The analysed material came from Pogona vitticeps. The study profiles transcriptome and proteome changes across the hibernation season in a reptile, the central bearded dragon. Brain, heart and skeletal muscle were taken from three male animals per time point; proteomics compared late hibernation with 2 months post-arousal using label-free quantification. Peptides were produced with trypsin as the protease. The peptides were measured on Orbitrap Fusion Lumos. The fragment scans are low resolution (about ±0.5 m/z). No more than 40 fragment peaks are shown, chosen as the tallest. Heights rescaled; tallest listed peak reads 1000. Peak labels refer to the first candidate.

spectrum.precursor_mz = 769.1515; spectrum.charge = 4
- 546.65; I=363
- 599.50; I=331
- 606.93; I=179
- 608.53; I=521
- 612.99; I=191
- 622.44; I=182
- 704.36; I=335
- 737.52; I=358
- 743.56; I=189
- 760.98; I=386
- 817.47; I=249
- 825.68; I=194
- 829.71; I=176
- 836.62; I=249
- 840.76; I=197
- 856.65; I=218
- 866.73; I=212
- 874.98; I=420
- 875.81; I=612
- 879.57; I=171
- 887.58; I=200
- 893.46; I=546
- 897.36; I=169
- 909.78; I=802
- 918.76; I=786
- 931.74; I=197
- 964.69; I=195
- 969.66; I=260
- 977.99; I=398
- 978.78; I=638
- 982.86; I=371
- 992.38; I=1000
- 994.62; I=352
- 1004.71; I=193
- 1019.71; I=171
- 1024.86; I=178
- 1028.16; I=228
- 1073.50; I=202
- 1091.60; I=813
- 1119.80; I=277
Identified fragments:
546.65 y10²⁺
599.50 b5
608.53 y5
612.99 b16³⁺
737.52 y6
760.98 b13²⁺
836.62 y7
874.98 b15²⁺
893.46 y8
909.78 b16-H2O²⁺
918.76 b16²⁺
992.38 b17²⁺
994.62 y9
1091.60 y10
1119.80 b20²⁺
Suggested sequence: TRLLDGHIRETDLLDSFPTGVEPAQHR
Match confidence: 90%
Mods: none
Formula: C133H213N41O43
Matched intensity: 54%
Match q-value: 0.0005
Protein: non-specific serine/threonine protein kinase (ALPK3, A0ABM5EWX4)